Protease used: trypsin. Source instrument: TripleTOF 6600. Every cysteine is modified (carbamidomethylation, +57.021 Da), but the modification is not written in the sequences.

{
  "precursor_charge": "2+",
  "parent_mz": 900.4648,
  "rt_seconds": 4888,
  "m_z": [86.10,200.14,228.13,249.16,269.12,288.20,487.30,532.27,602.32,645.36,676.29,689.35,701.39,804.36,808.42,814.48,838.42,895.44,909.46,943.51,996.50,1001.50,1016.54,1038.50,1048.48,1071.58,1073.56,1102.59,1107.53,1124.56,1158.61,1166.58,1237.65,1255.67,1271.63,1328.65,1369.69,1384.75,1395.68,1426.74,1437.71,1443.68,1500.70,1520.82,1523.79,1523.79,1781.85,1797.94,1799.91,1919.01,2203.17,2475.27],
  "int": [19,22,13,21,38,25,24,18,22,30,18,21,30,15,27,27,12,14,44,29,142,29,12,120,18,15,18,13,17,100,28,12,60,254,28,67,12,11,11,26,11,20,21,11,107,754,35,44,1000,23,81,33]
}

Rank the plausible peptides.
YIPGNPSQELVDQLAR (confidence 99%)

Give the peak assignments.
487.30: y(4)
602.32: y(5)
701.39: y(6)
814.48: y(7)
943.51: y(8)
1071.58: y(9)
1158.61: y(10)
1255.67: y(11)
1369.69: y(12)
1426.74: y(13)
1523.79: y(14)
1237.65: y(11)-18
249.16: a(2)
86.10: immonium L/I

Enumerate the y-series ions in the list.
y4, y5, y6, y7, y8, y9, y10, y11, y12, y13 and y14.